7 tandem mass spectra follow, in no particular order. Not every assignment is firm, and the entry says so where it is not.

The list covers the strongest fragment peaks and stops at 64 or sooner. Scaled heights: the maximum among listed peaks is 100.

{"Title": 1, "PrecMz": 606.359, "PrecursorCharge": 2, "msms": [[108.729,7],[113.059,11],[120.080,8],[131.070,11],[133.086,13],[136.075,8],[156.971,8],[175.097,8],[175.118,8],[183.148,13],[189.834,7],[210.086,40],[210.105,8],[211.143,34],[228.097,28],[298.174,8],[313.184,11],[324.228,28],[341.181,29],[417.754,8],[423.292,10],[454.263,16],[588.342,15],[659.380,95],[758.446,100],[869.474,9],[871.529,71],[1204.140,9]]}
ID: [Carbamyl]-SPILVATAVAAR
Estimated confidence: highly likely, 90%
PTMs: carbamylation on the N-terminus
Chemical formula: C53H94N16O16
Explained intensity: 80%
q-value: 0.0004
Measured neutral mass: 1210.703 Da
Fragment ions: 758.446 (y8), 659.380 (y7), 871.529 (y9), 210.086 (b2-H2O), 211.143 (int. PI), 341.181 (b3), 228.097 (b2), 324.228 (int. PIL), 454.263 (b4), 588.342 (y6), 183.148 (int. PI-CO), 313.184 (a3), 423.292 (int. PILV), 175.118 (y1)

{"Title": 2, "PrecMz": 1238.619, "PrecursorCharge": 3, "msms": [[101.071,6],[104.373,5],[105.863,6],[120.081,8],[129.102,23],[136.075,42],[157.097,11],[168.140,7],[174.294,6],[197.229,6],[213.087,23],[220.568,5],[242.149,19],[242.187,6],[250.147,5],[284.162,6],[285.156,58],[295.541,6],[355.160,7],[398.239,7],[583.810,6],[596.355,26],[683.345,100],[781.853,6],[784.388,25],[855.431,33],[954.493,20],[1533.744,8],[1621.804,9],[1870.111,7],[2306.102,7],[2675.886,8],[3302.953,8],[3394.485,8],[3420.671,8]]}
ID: [Carbamyl]-IQLKPEQFSSYLTSPDVGFSSYELVATPHNTSK
Estimated confidence: less likely, 35%
Could also be: none of these (more likely than not, 65%)
Measured neutral mass: 3712.835 Da
Fragment ions: 683.345 (y6), 285.156 (b2), 136.075 (immonium Y), 855.431 (y8), 784.388 (y7), 129.102 (a1), 213.087 (int. PD), 954.493 (y9), 242.149 (int. QL), 157.097 (b1), 120.081 (immonium F), 1533.744 (y14), 398.239 (b3), 355.160 (int. PEQ), 242.187 (int. LK), 101.071 (immonium Q)

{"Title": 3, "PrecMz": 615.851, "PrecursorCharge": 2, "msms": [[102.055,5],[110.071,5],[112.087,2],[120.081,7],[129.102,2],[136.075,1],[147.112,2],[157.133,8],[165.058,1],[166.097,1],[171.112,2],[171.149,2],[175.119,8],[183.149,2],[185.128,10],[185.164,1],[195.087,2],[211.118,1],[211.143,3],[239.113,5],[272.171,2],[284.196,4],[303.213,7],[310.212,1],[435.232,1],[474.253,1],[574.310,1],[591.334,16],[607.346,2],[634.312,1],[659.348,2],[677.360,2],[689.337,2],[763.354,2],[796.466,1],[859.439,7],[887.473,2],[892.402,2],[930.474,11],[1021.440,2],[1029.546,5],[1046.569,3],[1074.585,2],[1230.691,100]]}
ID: ALVAGIDRYPR
Estimated confidence: almost certain, 99%
PTMs: none
Chemical formula: C55H91N17O15
Explained intensity: 74%
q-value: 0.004
Protein: Large ribosomal subunit protein eL27 (RPL27, P61353)
Organism: Homo sapiens
Measured neutral mass: 1229.687 Da
Fragment ions: 1230.691 (prec), 591.334 (y4), 930.474 (y8-NH3), 185.128 (b2), 157.133 (a2), 175.119 (y1), 859.439 (y7-NH3), 1029.546 (y9-NH3), 284.196 (b3), 1046.569 (y9), 272.171 (y2), 689.337 (y5-NH3), 112.087 (immonium R-NH3), 435.232 (y3), 136.075 (immonium Y), 474.253 (y8++), 796.466 (b8), 574.310 (y4-NH3)

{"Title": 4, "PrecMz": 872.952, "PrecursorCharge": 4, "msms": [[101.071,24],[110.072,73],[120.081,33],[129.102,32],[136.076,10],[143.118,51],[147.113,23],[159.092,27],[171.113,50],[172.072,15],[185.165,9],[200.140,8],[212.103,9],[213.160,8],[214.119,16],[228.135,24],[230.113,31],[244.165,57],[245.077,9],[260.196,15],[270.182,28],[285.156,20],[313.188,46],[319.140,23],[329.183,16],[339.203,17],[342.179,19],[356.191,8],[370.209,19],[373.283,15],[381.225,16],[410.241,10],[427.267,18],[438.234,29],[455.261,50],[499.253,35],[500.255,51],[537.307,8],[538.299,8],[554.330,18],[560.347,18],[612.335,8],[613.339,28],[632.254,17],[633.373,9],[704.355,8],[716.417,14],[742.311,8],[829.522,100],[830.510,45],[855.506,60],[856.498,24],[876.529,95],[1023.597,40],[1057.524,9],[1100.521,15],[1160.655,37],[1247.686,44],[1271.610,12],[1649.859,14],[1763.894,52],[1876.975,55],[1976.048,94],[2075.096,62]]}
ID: AVGNIVTGTDEQTQVVLNCDALSHFPALLTHPK
Estimated confidence: almost certain, 99%
PTMs: none
Chemical formula: C153H246N42O49S
Explained intensity: 64%
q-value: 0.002
Protein: Importin subunit alpha-3 (KPNA4, O00629)
Organism: Homo sapiens
Measured neutral mass: 3487.779 Da
Fragment ions: 876.529 (y8), 1976.048 (y18), 110.072 (immonium H), 2075.096 (y19), 244.165 (y2), 1876.975 (y17), 1763.894 (y16), 143.118 (a2), 171.113 (b2), 455.261 (b5), 1247.686 (y11), 1023.597 (y9), 1160.655 (y10), 120.081 (immonium F), 129.102 (y1-H2O), 230.113 (int. QT), 438.234 (b5-NH3), 101.071 (immonium Q), 228.135 (b3), 147.113 (y1), 285.156 (int. GNI), 342.179 (b4), 554.330 (b6), 427.267 (a5), 381.225 (y3), 329.183 (int. TQV), 172.072 (int. GN), 716.417 (y13++), 1649.859 (y15), 1057.524 (b11), 633.373 (int. PALLTH), 185.165 (int. IV-CO), 212.103 (int. QT-H2O), 245.077 (int. DE), 213.160 (int. IV), 537.307 (b6-NH3), 200.140 (a3)

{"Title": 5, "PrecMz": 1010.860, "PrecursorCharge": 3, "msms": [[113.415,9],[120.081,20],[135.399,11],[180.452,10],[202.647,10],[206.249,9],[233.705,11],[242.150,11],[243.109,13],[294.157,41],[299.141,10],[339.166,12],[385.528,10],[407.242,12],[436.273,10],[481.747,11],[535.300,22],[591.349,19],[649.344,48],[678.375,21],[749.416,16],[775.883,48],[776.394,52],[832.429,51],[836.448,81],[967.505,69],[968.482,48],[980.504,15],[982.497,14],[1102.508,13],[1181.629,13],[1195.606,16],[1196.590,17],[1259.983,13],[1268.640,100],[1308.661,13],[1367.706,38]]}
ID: [Carbamyl]-LHIQNPSFSQINQLVSTIMSASTTTLR
Estimated confidence: highly likely, 85%
Could also be: none of these (less likely, 15%)
PTMs: carbamylation on the N-terminus
Chemical formula: C130H216N38O43S
Explained intensity: 72%
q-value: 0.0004
Measured neutral mass: 3029.558 Da
Fragment ions: 1268.640 (y12), 836.448 (y8), 967.505 (y9), 832.429 (b14++), 775.883 (b13++), 649.344 (b5), 294.157 (b2), 1367.706 (y13), 535.300 (b4), 678.375 (y6), 120.081 (immonium F), 591.349 (y5), 1195.606 (b10), 749.416 (y7), 980.504 (b8), 1308.661 (b11), 1181.629 (y11), 243.109 (int. QN), 407.242 (b3), 481.747 (b8-H2O++), 242.150 (int. IQ)

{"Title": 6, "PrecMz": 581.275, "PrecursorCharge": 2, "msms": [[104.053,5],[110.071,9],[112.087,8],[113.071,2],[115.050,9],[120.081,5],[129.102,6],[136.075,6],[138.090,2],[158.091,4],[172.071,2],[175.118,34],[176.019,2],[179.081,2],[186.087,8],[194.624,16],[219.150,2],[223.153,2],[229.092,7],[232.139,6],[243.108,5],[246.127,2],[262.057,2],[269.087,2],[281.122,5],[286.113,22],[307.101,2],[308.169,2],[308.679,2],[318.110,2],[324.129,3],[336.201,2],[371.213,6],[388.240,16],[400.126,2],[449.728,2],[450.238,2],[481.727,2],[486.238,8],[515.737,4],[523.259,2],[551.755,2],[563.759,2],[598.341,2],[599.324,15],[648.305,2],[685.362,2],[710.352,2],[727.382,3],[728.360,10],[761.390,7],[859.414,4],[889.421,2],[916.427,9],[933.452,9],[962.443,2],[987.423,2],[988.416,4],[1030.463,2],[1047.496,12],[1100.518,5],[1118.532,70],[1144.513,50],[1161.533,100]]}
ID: [Carbamyl]-ANGMELDGRR
Estimated confidence: highly likely, 90%
PTMs: carbamylation on the N-terminus
Chemical formula: C44H76N18O17S
Explained intensity: 54%
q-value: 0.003
Measured neutral mass: 1160.535 Da
Fragment ions: 1161.533 (prec), 175.118 (y1), 286.113 (b3), 388.240 (y3), 599.324 (y5-NH3), 1047.496 (y9), 728.360 (y6-NH3), 916.427 (y8-NH3), 933.452 (y8), 115.050 (b1), 486.238 (y4-NH3), 112.087 (immonium R-NH3), 229.092 (b2), 371.213 (y3-NH3), 104.053 (immonium M), 158.091 (y1-NH3), 515.737 (y9-NH3++), 727.382 (y6-H2O), 987.423 (b9), 269.087 (b3-NH3), 400.126 (b4-NH3), 598.341 (y5-H2O), 1030.463 (y9-NH3), 318.110 (int. GME), 308.679 (y5++)

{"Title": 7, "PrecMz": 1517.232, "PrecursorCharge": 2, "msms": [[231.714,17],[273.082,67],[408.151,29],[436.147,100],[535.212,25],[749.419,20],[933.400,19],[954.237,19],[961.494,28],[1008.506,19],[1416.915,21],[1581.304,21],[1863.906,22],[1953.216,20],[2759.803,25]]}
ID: [Carbamyl]-DNYVPEVSALDQEIIEVDPDTKEMLK
Estimated confidence: about even, 40%
Could also be: none of these (about even, 60%)
Measured neutral mass: 3032.449 Da
Fragment ions: 436.147 (b3), 273.082 (b2), 408.151 (a3), 961.494 (y8), 535.212 (b4), 749.419 (y6), 1008.506 (y17++)

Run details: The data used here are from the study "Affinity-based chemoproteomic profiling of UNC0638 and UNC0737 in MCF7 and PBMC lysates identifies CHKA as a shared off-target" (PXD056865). Species sampled: Homo sapiens. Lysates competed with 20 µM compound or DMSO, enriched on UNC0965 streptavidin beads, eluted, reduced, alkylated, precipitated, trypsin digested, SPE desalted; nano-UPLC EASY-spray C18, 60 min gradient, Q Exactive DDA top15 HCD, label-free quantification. Enzyme: trypsin. Measurements were performed with Q Exactive as the instrument. Charge deconvolution was applied to those fragments whose charge was readable.